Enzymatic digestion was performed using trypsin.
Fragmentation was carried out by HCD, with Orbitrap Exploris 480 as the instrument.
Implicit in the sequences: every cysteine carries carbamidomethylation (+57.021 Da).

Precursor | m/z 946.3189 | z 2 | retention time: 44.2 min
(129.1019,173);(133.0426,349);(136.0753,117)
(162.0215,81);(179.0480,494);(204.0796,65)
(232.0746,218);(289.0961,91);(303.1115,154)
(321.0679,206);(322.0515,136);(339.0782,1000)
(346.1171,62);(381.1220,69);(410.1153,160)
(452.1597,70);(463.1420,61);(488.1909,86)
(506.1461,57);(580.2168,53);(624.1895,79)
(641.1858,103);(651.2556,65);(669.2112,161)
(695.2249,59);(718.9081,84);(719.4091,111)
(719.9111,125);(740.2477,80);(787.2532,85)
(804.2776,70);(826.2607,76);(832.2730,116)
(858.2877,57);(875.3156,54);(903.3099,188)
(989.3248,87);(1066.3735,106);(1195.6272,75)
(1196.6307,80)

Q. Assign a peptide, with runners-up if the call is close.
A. YGCCGAYAYGQCAACC
Reliability: almost certain, 99%
Not ruled out: none close

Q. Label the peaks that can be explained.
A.
immonium C(cam) 133.0426
immonium Y 136.0753
y1 179.0480
internal CA-28 204.0796
internal CA 232.0746
internal QC 289.0961
internal CAA 303.1115
y2-18 321.0679
y2 339.0782
internal GQC 346.1171
b3 381.1220
y3 410.1153
internal CGAY 452.1597
y4-18 463.1420
y5 641.1858
b6 669.2112
a7 804.2776
y7 826.2607
b7 832.2730
a8 875.3156
b8 903.3099
y8 989.3248
b9 1066.3735

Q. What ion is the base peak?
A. Ion: y2. m/z: 339.0782. Corresponds to the last 2 residues (CC), charge 1+.

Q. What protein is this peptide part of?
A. Uncharacterized protein (HID58_063336, A0ABQ8A3Z2, Brassica napus), residues 59 to 74 (other genes whose proteins hold it: 3).

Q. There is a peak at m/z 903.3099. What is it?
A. The signal at m/z 903.3099 corresponds to b8, namely the first 8 residues (YGCCGAYA), charge 1+.

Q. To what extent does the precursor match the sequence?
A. Calculated m/z: 946.3199; error: -1.0 ppm.